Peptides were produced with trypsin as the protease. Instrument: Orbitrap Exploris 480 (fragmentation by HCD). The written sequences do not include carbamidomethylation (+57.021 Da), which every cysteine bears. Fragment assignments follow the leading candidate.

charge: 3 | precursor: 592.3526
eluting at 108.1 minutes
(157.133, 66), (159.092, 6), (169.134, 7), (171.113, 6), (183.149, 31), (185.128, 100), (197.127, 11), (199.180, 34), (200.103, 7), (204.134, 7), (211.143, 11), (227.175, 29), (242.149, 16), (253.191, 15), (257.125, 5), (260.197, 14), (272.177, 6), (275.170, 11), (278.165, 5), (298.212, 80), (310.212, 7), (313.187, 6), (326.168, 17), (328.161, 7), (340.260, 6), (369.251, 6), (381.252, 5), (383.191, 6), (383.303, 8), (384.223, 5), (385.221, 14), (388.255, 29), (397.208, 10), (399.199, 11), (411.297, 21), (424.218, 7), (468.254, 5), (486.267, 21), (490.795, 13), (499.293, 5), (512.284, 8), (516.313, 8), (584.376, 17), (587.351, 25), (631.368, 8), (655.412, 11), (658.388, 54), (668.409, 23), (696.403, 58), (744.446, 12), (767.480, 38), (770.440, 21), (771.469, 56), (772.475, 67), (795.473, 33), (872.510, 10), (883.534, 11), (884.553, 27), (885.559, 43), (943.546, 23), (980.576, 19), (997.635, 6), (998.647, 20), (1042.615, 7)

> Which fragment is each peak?
204.134 y2; 275.170 y3; 388.255 y4; 584.376 y6; 655.412 y7; 770.440 y8; 883.534 y9; 980.576 y10; 490.795 y10(2+); 385.221 b3; 486.267 b4; 696.403 b6; 795.473 b7; 468.254 b4-H2O; 668.409 a6; 767.480 a7; 242.149 internal IAG; 310.212 internal PLV; 326.168 internal PLD; 381.252 internal APVI; 383.191 internal DAPV; 397.208 internal PLDA

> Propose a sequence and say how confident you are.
{"RIDTPLVPLDAPVIAGK": "99%"}
Further peaks fit a co-eluting peptide: ALLLLAAQGAIK (2+, m/z 591.38): 185.128 b2; 260.197 y2; 298.212 b3; 411.297 b4; 516.313 y5; 587.351 y6; 658.388 y7; 771.469 y8; 884.553 y9; 997.635 y10